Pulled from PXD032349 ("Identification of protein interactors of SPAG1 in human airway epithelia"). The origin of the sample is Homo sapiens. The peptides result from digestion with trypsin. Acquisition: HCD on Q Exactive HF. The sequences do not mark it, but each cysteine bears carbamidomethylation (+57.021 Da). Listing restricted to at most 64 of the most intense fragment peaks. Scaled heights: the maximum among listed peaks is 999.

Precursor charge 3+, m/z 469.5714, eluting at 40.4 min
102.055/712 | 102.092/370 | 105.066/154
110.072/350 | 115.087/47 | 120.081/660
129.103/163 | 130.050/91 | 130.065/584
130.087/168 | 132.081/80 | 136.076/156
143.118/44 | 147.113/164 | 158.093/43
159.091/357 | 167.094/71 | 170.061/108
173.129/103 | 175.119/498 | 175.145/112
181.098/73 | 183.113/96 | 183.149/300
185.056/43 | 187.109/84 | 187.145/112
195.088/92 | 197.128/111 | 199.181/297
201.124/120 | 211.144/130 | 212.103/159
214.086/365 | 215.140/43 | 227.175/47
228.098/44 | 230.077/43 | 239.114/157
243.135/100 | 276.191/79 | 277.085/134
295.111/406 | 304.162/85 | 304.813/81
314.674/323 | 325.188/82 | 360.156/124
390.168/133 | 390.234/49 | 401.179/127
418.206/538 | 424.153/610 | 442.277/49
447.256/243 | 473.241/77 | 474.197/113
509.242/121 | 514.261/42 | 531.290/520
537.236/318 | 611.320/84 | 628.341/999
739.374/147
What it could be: {"FM[+15.9949]ELLEPLNER": 0.99}
Error: +0.9 ppm | Matched intensity: 60% | Bonds covered: 8 of 10 | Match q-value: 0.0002 | Source protein: Spectrin beta chain, non-erythrocytic 1 (SPTBN1, Q01082) | Species: Homo sapiens | Neutral mass: 1405.692 Da | Order not shown by the fragments: F1-M2, L5-E6
Peak identities: 102.055 immonium E, 120.081 immonium F, 158.093 y1-NH3, 175.119 y1, 183.149 int PL-CO, 199.181 int LL-CO, 211.144 int PL, 215.140 int EL-CO, 227.175 int LL, 243.135 int EL, 277.085 int M[+15.9949]E, 295.111 b2, 304.162 y2, 314.674 y5++, 325.188 int PLN, 360.156 b3-CH4SO, 390.168 int M[+15.9949]EL, 401.179 y3-NH3, 418.206 y3, 424.153 b3, 473.241 b4-CH4SO, 509.242 a4, 514.261 y4-NH3, 531.290 y4, 537.236 b4, 611.320 y5-NH3, 628.341 y5, 739.374 y6-H2O